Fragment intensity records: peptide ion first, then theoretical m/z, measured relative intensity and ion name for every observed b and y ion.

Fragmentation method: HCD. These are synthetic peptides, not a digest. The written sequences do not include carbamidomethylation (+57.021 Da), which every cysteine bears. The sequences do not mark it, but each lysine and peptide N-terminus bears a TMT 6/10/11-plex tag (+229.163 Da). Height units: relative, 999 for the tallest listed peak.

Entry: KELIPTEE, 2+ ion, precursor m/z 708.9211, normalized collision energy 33
148.060	10	y(1)
277.103	50	y(2)
378.151	60	y(3)
471.823	999	b(4)(2+)
475.203	539	y(4)
520.349	90	b(5)(2+)
570.873	180	b(6)(2+)
587.428	30	b(1)
588.288	20	y(5)
635.395	280	b(7)(2+)
716.471	80	b(2)
829.555	270	b(3)
942.639	500	b(4)
1140.739	10	b(6)

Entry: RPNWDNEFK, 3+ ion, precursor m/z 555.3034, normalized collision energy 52
193.639	80	b(1)(2+)
299.187	130	b(3)(2+)
376.276	999	y(1)
386.271	300	b(1)
392.227	30	b(4)(2+)
441.232	30	y(5)(2+)
449.740	549	b(5)(2+)
483.324	90	b(2)
506.762	110	b(6)(2+)
523.344	350	y(2)
597.367	90	b(3)
652.387	70	y(3)
766.430	70	y(4)
881.457	140	y(5)
898.473	120	b(5)
1012.516	40	b(6)

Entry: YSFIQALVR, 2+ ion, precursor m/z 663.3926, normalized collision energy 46
175.119	889	y(1)
274.187	110	y(2)
387.271	70	y(3)
393.234	260	b(1)
458.309	100	y(4)
480.266	450	b(2)
586.367	70	y(5)
627.334	999	b(3)
699.451	60	y(6)
740.418	539	b(4)
846.520	50	y(7)
868.477	370	b(5)
933.552	110	y(8)
939.514	130	b(6)
1052.598	10	b(7)